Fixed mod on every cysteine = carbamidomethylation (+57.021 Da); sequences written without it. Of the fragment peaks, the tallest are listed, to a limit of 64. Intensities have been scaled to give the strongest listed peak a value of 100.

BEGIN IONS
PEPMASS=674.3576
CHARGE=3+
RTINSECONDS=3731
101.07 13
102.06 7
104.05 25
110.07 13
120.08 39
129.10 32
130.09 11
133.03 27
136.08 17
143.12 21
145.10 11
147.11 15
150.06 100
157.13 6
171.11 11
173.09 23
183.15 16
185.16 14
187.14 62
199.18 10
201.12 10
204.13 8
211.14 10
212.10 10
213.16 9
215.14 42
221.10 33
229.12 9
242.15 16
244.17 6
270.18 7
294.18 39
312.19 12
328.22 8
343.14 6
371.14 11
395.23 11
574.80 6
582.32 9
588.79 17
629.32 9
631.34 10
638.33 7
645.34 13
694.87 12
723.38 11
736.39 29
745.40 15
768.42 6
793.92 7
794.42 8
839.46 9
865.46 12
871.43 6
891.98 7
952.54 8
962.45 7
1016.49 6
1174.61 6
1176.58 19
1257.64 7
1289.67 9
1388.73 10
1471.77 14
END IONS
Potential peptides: {"TILQMSLDHHIVTPLTAM": "very strong"}
Theoretical neutral mass: 2020.0486 Da
Precursor mass error: +1.2 ppm
Explained intensity: 63%
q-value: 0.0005
Observed mass: 2020.051 Da
Stretches of unproven order: T1-I2, Q4-H10, L15-T16
Marked peaks: 101.07 (immonium Q); 104.05 (immonium M); 110.07 (immonium H); 145.10 (TA-CO internal); 150.06 (y1+); 173.09 (TA internal); 183.15 (PL-CO internal); 185.16 (IV-CO internal); 187.14 (a2+); 201.12 (SL internal); 211.14 (PL internal); 213.16 (IV internal); 215.14 (b2+); 221.10 (y2+); 229.12 (LD internal); 242.15 (LQ internal); 294.18 (TPL-H2O internal); 312.19 (TPL internal); 328.22 (b3+); 588.79 (b10++); 645.34 (b11++); 694.87 (b12++); 736.39 (b13-H2O++); 745.40 (b13++); 793.92 (b14++); 794.42 (b14++ M+1); 891.98 (b16-H2O++); 1176.58 (b10+); 1289.67 (b11+); 1388.73 (b12+); 1471.77 (b13-H2O+)

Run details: The digestion used trypsin. The data come from Q Exactive HF-X.